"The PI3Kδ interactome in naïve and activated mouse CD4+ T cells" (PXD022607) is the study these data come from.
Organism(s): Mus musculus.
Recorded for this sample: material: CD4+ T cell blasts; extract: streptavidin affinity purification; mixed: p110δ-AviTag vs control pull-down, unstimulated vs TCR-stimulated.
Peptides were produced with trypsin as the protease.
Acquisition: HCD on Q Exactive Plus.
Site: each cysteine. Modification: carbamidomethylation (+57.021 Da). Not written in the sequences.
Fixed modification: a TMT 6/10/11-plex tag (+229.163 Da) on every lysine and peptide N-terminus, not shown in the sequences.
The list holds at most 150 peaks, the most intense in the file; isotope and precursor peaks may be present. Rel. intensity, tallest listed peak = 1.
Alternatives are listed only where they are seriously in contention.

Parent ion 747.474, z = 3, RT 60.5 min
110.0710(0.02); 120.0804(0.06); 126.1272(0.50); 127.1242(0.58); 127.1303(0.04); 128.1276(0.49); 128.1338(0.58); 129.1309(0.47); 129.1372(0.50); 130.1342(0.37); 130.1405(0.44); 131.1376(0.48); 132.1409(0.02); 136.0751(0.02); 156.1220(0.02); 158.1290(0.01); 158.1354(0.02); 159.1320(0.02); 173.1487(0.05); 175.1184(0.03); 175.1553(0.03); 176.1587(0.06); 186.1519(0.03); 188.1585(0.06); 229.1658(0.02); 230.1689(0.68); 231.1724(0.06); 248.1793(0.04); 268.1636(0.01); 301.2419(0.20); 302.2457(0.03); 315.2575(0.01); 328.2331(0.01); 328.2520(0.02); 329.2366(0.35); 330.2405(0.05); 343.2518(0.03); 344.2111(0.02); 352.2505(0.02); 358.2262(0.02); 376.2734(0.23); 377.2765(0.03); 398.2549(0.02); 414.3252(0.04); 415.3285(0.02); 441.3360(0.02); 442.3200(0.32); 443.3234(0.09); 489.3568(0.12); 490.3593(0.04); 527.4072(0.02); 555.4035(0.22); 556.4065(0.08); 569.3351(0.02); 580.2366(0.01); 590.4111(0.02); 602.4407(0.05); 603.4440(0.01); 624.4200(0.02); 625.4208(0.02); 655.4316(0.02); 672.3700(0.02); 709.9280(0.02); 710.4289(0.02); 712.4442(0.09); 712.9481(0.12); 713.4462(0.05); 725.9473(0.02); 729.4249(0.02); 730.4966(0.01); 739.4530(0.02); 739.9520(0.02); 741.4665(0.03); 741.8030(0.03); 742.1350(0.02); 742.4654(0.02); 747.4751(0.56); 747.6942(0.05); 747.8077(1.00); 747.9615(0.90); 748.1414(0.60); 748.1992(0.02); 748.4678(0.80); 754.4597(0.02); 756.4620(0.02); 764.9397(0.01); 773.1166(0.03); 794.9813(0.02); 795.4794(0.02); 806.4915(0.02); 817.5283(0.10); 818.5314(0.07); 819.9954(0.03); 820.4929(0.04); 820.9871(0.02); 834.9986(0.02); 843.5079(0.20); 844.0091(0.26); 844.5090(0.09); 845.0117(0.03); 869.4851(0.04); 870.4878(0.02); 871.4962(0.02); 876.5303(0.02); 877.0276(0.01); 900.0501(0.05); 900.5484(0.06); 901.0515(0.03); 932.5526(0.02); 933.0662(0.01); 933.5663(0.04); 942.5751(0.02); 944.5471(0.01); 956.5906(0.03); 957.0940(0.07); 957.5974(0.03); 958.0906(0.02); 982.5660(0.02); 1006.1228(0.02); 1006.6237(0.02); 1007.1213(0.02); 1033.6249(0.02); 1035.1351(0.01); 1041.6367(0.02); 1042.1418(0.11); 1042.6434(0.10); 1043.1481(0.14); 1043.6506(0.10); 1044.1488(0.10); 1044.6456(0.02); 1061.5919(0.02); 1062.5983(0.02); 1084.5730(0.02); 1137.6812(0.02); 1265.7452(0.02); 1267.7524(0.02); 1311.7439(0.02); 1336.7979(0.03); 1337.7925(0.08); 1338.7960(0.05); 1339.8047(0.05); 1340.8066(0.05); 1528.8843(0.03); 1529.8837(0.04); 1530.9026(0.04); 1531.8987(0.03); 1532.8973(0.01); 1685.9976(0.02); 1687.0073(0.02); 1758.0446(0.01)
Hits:
- VILPGLKEDSQILK - 0.99
Calculated mass: 2239.4124 Da; Intensity explained: 74%; Bonds covered: 12 of 13; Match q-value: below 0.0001; From protein: Structural maintenance of chromosomes flexible hinge domain-containing protein 1 (Smchd1, Q6P5D8); Residues: 906-919; Observed mass: 2239.400 Da
Ions assigned: reporter 126.13 | reporter 127.12 | reporter 127.13 | reporter 128.13 | reporter 128.13 | reporter 129.13 | reporter 129.14 | reporter 130.13 | reporter 130.14 | reporter 131.14 | reporter M+1 132.14 | intact tag 230.17 | intact tag M+1 231.17 | int. LPG 268.16 | a(1) 301.24 | a(1) M+1 302.25 | b(1) 329.24 | b(1) M+1 330.24 | y(1) 376.27 | y(1) M+1 377.28 | a(2) 414.33 | a(2) M+1 415.33 | b(2) 442.32 | b(2) M+1 443.32 | y(2) 489.36 | y(2) M+1 490.36 | a(3) 527.41 | b(3) 555.40 | b(3) M+1 556.41 | b(7) 2+ 590.41 | y(3) 602.44 | y(3) M+1 603.44 | int. PGLK 625.42 | y(8) 2+ 709.93 | y(8) 2+ M+1 710.43 | b(9) 2+ 712.44 | b(9) 2+ M+1 712.95 | b(9) 2+ M+2 713.45 | y(4) 730.50 | prec-H2O 3+ 741.47 | prec-H2O 3+ M+1 741.80 | prec-H2O 3+ M+2 742.14 | prec-H2O 3+ M+3 742.47 | prec 3+ 747.48 | prec 3+ M+1 747.81 | prec 3+ M+2 748.14 | int. PGLKE 754.46 | y(10) 2+ 794.98 | y(10) 2+ M+1 795.48 | y(5) 817.53 | y(5) M+1 818.53 | b(11) 2+ 820.00 | b(11) 2+ M+1 820.49 | b(11) 2+ M+2 820.99 | y(11)-NH3 2+ 835.00 | y(11) 2+ 843.51 | y(11) 2+ M+1 844.01 | y(11) 2+ M+2 844.51 | y(11) 2+ M+3 845.01 | int. PGLKED 869.49 | int. PGLKED M+1 870.49 | int. PGLKED M+2 871.50 | b(12) 2+ 876.53 | b(12) 2+ M+1 877.03 | y(12) 2+ 900.05 | y(12) 2+ M+1 900.55 | y(12) 2+ M+2 901.05 | y(6) 932.55 | b(13) 2+ 933.07 | y(13) 2+ 956.59 | y(13) 2+ M+1 957.09 | y(13) 2+ M+2 957.60 | y(13) 2+ M+3 958.09 | y(7) 1061.59 | y(7) M+1 1062.60 | y(11) 1686.00 | y(11) M+1 1687.01